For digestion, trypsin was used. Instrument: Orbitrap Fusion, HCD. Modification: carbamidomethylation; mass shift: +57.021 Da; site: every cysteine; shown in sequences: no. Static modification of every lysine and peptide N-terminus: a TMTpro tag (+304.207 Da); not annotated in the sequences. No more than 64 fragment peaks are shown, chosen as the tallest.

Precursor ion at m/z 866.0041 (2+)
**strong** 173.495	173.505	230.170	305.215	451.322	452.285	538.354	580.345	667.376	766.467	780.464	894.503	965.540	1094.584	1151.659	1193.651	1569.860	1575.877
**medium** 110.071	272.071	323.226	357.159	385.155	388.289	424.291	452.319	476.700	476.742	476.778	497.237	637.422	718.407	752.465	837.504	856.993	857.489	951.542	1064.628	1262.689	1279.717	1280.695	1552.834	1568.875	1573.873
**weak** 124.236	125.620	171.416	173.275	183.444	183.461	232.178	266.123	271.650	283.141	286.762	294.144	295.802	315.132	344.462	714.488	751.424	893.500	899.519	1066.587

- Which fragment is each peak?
  y1+ (451.32), y2+ (538.35), y3+ (637.42), y4+ (766.47), y5+ (837.50), y6+ (951.54), y7+ (1064.63), y8+ (1151.66), y9+ (1279.72), b1+ (452.29), b2+ (580.35), b3+ (667.38), b4+ (780.46), b5+ (894.50), b6+ (965.54), b7+ (1094.58), b8+ (1193.65), b9+ (1280.70), a1+ (424.29), a4+ (752.47), a7+ (1066.59), p-H2O++ (856.99), p-NH3++ (857.49), int NAE (315.13), cleaved tag (305.22)

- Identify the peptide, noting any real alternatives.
  1) FQSLNAEVSK, 99%

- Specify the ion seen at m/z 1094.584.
  The peak at m/z 1094.584 is assigned to b7+, which represents the first 7 residues (FQSLNAE), charge 1+.

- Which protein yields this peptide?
  Leukocyte elastase inhibitor A (Serpinb1a, Q9D154), residues 70 to 79.